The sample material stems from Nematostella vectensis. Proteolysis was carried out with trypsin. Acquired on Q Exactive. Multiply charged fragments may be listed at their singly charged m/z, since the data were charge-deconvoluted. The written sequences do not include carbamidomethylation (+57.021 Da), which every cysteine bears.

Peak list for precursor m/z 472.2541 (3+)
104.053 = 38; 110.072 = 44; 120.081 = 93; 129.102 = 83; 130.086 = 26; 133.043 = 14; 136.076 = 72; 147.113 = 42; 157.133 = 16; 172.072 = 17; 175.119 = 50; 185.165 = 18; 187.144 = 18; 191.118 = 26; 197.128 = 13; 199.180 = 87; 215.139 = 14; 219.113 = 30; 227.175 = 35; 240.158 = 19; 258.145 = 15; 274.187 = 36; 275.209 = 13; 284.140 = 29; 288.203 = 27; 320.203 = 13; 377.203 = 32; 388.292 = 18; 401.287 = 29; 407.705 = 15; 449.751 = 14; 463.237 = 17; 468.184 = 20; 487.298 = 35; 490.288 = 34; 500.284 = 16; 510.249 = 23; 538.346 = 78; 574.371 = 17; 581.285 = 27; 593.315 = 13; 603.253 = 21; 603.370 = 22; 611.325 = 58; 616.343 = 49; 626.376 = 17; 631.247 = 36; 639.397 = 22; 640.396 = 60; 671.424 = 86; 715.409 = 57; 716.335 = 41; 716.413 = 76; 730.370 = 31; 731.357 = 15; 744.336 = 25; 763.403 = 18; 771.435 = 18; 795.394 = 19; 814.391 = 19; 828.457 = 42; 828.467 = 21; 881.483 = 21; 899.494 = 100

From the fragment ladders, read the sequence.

The precursor m/z of 472.2541 at charge 3+ translates to a neutral mass of 1413.740 Da.

y series from the C-terminal end, starting value H2O + H+ (19.018):
y1 147.113: +128.095 = K
y2 275.209: +128.096 = K
y3 388.292: +113.083 = L/I
y4 574.371: +186.079 = W
y5 671.424: +97.053 = P
How far from the last y ion to MH+? 743.32 = residues not identified by this step

b series, read from the N-terminus, starting from a proton (1.007):
b 468.184: +467.177 = residues not identified by this step
b 631.247: +163.063 = Y
b 744.336: +113.089 = L/I

The steps fix (467.177 Da)YLPWLKK, where a mass stands for residues that they leave open. Leu and Ile weigh the same, so both are written L.

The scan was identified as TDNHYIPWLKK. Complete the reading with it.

TDNH accounts for the 467.177 gap (calc. 467.176).
The peptide's calculated mass is 1413.740 Da.

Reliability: 99%
Ion assignments:
110.072  imm H
129.102  y1-H2O
130.086  y1-NH3
136.076  imm Y
147.113  y1
275.209  y2
388.292  y3
468.184  b4
574.371  y4
603.253  a5
631.247  b5
671.424  y5
716.335  a6
744.336  b6